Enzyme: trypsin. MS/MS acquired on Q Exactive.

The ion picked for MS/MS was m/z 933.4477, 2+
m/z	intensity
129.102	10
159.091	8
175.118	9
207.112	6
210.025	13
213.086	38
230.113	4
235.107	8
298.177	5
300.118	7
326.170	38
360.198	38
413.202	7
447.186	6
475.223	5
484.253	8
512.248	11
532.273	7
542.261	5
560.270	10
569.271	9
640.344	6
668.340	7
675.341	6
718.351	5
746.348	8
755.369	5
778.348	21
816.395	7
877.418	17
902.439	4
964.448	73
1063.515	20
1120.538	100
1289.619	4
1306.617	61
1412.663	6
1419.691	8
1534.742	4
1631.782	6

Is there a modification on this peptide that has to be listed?
None to report.

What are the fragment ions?
Imm-W (159.091); y1 (175.118); a2 (207.112); internal PD (213.086); b2 (235.107); internal SPD (300.118); internal PDL (326.170); y3 (360.198); internal SPDL (413.202); b4 (447.186); y4 (475.223); internal PDLW (512.248); a5 (532.273); b5-H2O (542.261); b5 (560.270); internal PDLWG (569.271); internal PDLWGV (668.340); y6 (675.341); a6 (718.351); b6 (746.348); y7 (778.348); y15^2 (816.395); y8 (877.418); b8 (902.439); y9 (964.448); y10 (1063.515); y11 (1120.538); y12 (1306.617); y13 (1419.691); y14 (1534.742); y15 (1631.782)

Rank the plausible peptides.
1. FSPDLWGVSVCTVDGQR | confident, 99%

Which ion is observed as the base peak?
Ion: y11. m/z: 1120.538. Corresponds to the last 11 residues (GVSVCTVDGQR), charge 1+.

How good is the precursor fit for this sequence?
The calculated m/z comes out at 933.4462, for an error of +1.6 ppm.